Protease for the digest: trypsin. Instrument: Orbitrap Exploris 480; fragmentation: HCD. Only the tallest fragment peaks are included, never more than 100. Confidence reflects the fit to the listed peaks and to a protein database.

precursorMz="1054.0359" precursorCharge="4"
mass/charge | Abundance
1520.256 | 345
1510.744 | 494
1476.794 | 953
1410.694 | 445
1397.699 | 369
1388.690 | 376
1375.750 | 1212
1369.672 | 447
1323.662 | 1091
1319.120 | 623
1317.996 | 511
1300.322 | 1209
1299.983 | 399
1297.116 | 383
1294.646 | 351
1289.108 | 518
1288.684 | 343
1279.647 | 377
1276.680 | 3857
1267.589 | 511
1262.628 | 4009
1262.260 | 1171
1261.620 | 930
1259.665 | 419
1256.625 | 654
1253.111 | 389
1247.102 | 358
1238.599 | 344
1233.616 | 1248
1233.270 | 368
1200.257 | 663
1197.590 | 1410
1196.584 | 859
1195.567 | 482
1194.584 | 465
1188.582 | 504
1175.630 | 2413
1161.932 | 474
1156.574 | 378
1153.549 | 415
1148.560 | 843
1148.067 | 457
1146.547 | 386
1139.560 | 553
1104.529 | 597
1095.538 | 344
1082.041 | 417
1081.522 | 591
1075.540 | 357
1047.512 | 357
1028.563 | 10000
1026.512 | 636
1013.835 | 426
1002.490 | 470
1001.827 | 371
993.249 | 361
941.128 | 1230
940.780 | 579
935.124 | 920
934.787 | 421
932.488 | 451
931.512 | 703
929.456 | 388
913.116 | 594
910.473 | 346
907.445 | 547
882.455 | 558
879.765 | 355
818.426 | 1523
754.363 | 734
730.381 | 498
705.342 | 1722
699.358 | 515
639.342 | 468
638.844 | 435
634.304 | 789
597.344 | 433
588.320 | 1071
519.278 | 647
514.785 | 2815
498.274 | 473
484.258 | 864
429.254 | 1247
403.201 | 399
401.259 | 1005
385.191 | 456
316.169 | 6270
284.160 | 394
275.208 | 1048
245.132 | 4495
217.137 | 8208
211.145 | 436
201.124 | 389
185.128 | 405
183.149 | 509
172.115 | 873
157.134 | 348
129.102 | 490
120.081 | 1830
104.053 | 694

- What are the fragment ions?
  {"275.208": "y2", "519.278": "y4", "634.304": "y5", "705.342": "y6", "818.426": "y7", "931.512": "y8", "1028.563": "y9", "514.785": "y9++", "1175.630": "y10", "588.320": "y10++", "1276.680": "y11", "638.844": "y11++", "1375.750": "y12", "1476.794": "y13", "910.473": "y16++", "1259.665": "y22++", "1200.257": "y32+++", "1299.983": "y35+++", "1323.662": "y36+++", "245.132": "b2", "316.169": "b3", "429.254": "b4", "730.381": "b7", "1026.512": "b19++", "1148.067": "b21++", "1197.590": "b22++", "1261.620": "b23++", "913.116": "b25+++", "129.102": "y1-H2O", "498.274": "b5-H2O", "597.344": "b6-H2O", "1188.582": "b22-H2O++", "1253.111": "b23-NH3++", "1410.694": "b26-H2O++", "1510.744": "b28-H2O++", "217.137": "a2", "401.259": "a4", "157.134": "internal IA-CO", "183.149": "internal PI-CO", "185.128": "internal IA", "201.124": "internal LS", "211.145": "internal PI", "104.053": "immonium M", "120.081": "immonium F", "639.342": "y11++ M+1", "1148.560": "b21++ M+1", "1300.322": "y35+++ M+1"}

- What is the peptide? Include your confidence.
  MIALSVDGAASHNEWIKDINEVQNTTVTFPIIADEDKK, 99%

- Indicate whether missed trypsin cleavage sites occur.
  The enzyme failed to cut after K17 and K37, giving a count of 2.

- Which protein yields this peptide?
  Peroxidase (Celly_1157, F0RFN7, Cellulophaga lytica), residues 67 to 104.

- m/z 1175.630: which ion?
  m/z: 1175.630 | Ion: y10 | Description: the last 10 residues (FPIIADEDKK), charge 1+